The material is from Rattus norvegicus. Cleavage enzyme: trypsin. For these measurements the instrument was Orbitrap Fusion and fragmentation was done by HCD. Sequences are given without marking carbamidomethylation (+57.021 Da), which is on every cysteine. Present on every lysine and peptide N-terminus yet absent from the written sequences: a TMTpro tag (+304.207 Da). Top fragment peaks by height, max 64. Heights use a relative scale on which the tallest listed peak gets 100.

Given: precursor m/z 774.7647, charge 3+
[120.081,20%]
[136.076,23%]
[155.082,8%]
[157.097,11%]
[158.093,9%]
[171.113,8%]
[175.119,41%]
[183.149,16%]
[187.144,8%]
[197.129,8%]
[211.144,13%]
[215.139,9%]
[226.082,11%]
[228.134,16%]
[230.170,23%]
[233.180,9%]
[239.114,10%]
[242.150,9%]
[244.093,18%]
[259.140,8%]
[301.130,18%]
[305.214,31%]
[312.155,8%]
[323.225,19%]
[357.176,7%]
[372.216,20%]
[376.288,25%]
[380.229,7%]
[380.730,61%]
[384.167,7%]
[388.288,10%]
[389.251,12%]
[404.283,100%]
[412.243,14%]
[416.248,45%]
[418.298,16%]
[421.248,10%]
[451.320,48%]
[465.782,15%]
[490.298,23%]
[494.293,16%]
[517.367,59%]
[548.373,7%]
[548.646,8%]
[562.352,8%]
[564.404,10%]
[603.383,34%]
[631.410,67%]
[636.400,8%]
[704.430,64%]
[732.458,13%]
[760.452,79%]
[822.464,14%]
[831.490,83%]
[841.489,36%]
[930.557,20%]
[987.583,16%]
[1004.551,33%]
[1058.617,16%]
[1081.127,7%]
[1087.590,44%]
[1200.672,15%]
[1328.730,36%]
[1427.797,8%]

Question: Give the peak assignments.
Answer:
imm. Y	136.076
int VG	157.097
y1-NH3	158.093
int AV	171.113
y1	175.119
int TI-CO	187.144
int TI-H2O	197.129
int TI	215.139
int NE-H2O	226.082
int LN	228.134
int HT	239.114
int GAL	242.150
int NE	244.093
y2-NH3	259.140
int YH	301.130
cleaved tag	305.214
int LNE	357.176
a1	376.288
y3	389.251
b1	404.283
y7-H2O^2	412.243
y7^2	421.248
y4	490.298
b2	517.367
y5	603.383
b3	631.410
y6	704.430
a4	732.458
b4	760.452
b5	831.490
y7	841.489
b6	930.557
b7	987.583
y8	1004.551
b8	1058.617
y9-CH4SO	1087.590
y10-CH4SO	1200.672
y12-CH4SO	1328.730
y13-CH4SO	1427.797

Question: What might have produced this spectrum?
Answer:
- VLNEAVGALM(ox)YHTITLTR - near certain, 99%

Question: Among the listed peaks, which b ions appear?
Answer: b1, b2, b3, b4, b5, b6, b7 and b8.

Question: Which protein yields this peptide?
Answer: C-terminal-binding protein 1 (Ctbp1, Q9Z2F5), residues 55 to 72.